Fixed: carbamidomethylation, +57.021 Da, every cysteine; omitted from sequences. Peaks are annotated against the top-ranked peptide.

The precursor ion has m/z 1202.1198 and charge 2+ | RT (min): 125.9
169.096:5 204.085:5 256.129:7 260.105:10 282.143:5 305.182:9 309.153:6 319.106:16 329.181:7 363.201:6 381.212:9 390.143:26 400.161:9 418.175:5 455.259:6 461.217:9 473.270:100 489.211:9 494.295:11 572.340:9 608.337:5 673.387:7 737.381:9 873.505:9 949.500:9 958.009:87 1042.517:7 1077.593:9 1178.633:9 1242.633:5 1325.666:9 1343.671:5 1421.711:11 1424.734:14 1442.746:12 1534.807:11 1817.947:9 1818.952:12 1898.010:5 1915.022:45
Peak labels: 305.18 = y3, 473.27 = y5, 572.34 = y6, 673.39 = y7, 873.51 = y9, 1077.59 = y11, 1178.63 = y12, 1421.71 = y14, 1534.81 = y15, 1817.95 = y18, 1915.02 = y19, 958.01 = y19^2, 260.11 = b2, 418.18 = b4, 489.21 = b5, 455.26 = y5-H2O, 949.50 = y19-NH3^2, 400.16 = b4-H2O, 461.22 = a5, 169.10 = int AP, 256.13 = int PAS, 282.14 = int PPS, 319.11 = int CSA, 381.21 = int PPSV, 390.14 = int CSAA, 494.30 = int PPSVL, 608.34 = int PPSVLN, 1818.95 = y18+i
Possible peptides: {"VCSAAPPSVLNETGFSLTVPASAK": "99%"}
Modified residues: only the fixed ones; Formula: C105H171N27O35S; Calculated monoisotopic mass: 2402.2152 Da; Bond coverage: 13 of 23; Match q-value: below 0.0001; Species: Mus musculus; Order not shown by the fragments: V1-C2, S3-A4, P7-V9, N11-E12, G14-F15, S16-L17, P20-A21, S22-K24

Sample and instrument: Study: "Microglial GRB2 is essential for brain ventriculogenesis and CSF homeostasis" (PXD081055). Sample origin: Mus musculus. Experimental condition: material: whole brain; genotype: microglia-specific Grb2 knockout (Cx3cr1-Cre Grb2 fl/fl); health: hydrocephalus. Proteolysis: trypsin. Note that the data were acquired on Q Exactive Plus with HCD fragmentation.